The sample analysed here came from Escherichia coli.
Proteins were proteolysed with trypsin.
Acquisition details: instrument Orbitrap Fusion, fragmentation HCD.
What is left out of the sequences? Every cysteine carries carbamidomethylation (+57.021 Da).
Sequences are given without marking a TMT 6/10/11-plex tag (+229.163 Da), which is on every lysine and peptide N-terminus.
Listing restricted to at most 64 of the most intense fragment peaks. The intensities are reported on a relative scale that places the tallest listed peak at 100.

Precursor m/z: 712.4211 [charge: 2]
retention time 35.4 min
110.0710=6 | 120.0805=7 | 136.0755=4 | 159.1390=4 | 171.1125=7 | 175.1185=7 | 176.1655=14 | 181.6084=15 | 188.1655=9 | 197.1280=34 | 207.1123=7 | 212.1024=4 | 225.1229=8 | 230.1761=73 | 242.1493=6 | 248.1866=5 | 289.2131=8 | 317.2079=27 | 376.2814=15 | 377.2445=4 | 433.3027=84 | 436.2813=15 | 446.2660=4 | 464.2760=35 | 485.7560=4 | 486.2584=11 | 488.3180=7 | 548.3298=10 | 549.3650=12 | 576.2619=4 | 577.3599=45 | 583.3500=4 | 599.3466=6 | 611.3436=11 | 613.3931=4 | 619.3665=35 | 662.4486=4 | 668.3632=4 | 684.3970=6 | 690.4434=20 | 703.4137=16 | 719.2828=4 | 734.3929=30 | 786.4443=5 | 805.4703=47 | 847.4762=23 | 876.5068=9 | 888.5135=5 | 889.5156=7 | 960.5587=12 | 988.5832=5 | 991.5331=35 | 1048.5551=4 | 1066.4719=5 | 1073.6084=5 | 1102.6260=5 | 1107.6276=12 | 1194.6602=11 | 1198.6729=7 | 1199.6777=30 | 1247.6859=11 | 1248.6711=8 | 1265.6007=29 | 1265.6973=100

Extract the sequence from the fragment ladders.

The neutral mass is 1422.828 Da for the 2+ precursor at m/z 712.4211.

We read the y series from the C-terminus, starting from water plus a proton (19.018):
y1 376.2814: +357.2636 = K(+229.16)
y2 433.3027: +57.0213 = G
y3 548.3298: +115.0271 = D
y4 619.3665: +71.0367 = A
y5 734.3929: +115.0264 = D
y6 847.4762: +113.0833 = L/I
y7 960.5587: +113.0825 = L/I
y8 1107.6276: +147.0689 = F
Last y -> MH+ (whole peptide): 316.21 = S with the terminal +229.16

b series, N-terminal end first, starting from the mass of a proton (1.007):
b1 317.2079: +316.2006 = S with the terminal +229.16
b2 464.2760: +147.0681 = F
b3 577.3599: +113.0839 = L/I
b4 690.4434: +113.0835 = L/I
b5 805.4703: +115.0269 = D
b6 876.5068: +71.0365 = A
b7 991.5331: +115.0263 = D
b8 1048.5551: +57.0220 = G
Delta mass, final b ion to full peptide (MH+ minus water): 357.27 = K(+229.16)

Matched to SFLIDADGK, 1422.812 Da calc. The masses do not tell L from I, so that choice is not read from the ladders.

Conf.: 99%
Fragment assignments:
376.2814  y1
433.3027  y2
548.3298  y3
619.3665  y4
734.3929  y5
847.4762  y6
960.5587  y7
1107.6276  y8
317.2079  b1
464.2760  b2
577.3599  b3
690.4434  b4
805.4703  b5
876.5068  b6
991.5331  b7
1048.5551  b8
446.2660  b2-H2O
289.2131  a1
436.2813  a2
549.3650  a3
662.4486  a4
703.4137  precursor-H2O++
120.0805  imm(F)